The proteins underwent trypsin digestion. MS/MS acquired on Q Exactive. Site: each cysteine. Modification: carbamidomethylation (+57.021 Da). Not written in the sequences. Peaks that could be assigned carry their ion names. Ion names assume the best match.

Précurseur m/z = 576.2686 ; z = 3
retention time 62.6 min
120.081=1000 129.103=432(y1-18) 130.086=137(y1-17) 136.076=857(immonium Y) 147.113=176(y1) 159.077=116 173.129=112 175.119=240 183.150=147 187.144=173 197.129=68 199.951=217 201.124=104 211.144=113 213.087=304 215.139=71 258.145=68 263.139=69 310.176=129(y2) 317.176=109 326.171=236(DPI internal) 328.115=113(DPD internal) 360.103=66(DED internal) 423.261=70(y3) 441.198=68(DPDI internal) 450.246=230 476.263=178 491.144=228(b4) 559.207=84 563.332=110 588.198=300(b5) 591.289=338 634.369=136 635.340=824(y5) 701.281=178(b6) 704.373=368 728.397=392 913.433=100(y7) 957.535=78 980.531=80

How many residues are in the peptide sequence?
The peptide has 14 residues.

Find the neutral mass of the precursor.
1725.784 Da [(m/z − 1.00728) × 3].

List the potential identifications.
MDEDPILYDPDIYK [very high]